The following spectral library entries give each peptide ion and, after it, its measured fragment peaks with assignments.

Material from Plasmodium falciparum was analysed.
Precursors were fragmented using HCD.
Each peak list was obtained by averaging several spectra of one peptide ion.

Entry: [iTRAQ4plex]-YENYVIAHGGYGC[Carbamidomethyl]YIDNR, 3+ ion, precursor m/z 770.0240
<110.07, 1000> <imm. H>,
<129.10, 111>,
<136.08, 608> <imm. Y>,
<145.11, 185> <cleaved tag>,
<147.11, 65>,
<158.09, 53> <y1-NH3>,
<175.12, 224> <y1>,
<181.11, 56> <int. AH-CO>,
<193.10, 76>,
<195.09, 118> <int. HG>,
<197.13, 76>,
<209.10, 94> <int. AH>,
<213.09, 56>,
<215.14, 66>,
<252.11, 53> <int. HGG>,
<264.10, 61>,
<266.13, 81> <int. AHG>,
<272.14, 160> <y2-NH3>,
<279.10, 55>,
<289.16, 911> <y2>,
<291.22, 252>,
<301.13, 53>,
<308.17, 98> <b1>,
<315.22, 53>,
<336.12, 60>,
<338.18, 60>,
<366.18, 153>,
<379.13, 83>,
<383.21, 61>,
<391.72, 72>,
<404.19, 66> <y3>,
<407.16, 70> <int. ENY>,
<407.20, 57>,
<435.20, 57>,
<437.22, 65> <b2>,
<462.16, 116>,
<480.17, 90>,
<498.21, 103>,
<517.31, 97>,
<526.21, 263>,
<542.28, 54>,
<548.28, 67>,
<551.26, 341> <b3>,
<575.25, 97>,
<587.32, 58>,
<596.30, 56> <b9 2+>,
<624.81, 60> <b10 2+>,
<639.29, 91>,
<645.37, 151>,
<656.28, 122> <y11 2+>,
<686.33, 247> <a4>,
<714.33, 852> <b4>,
<782.43, 217>,
<785.40, 71> <a5>,
<813.39, 604> <b5>,
<897.39, 156> <y7>,
<926.48, 188> <b6>,
<945.49, 231>,
<997.52, 99> <b7>,
<1060.46, 61> <y8>,
<1117.48, 146> <y9>,
<1174.50, 497> <y10>,
<1311.56, 99> <y11>,
<1382.59, 72> <y12>
Confidence: firm